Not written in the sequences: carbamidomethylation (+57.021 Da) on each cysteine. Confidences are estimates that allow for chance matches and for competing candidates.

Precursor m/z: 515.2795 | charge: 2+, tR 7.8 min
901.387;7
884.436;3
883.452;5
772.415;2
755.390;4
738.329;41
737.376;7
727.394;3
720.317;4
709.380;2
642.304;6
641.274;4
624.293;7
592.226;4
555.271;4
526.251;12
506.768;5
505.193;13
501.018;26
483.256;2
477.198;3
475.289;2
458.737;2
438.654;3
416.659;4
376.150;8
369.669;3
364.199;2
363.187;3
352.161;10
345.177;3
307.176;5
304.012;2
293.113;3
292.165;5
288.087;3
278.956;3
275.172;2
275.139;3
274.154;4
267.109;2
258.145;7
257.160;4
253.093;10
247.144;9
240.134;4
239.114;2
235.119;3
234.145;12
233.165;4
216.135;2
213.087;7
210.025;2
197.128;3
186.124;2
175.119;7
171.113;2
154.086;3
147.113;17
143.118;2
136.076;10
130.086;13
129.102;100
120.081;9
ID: SGLEAPSLQK
Reliability: 0.70
Other contenders: nothing close
Measured neutral mass: 1028.544 Da
Annotated peaks: y1-H2O = 129.102; y1-NH3 = 130.086; y1 = 147.113; b3-H2O = 240.134; y2-H2O = 257.160; b3 = 258.145; y2 = 275.172; y4 = 475.289; precursor-NH3 2+ = 506.768; b6 = 555.271; b7-H2O = 624.293; b7 = 642.304; a8 = 727.394; b8-H2O = 737.376; b8 = 755.390; y7 = 772.415; b9 = 883.452

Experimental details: Sampled organism(s): Homo sapiens. Sample conditions: material: oocyte (single cell); time: metaphase II; treatment: in vivo maturation. Digestion enzyme: trypsin. Measured on Q Exactive HF (HCD).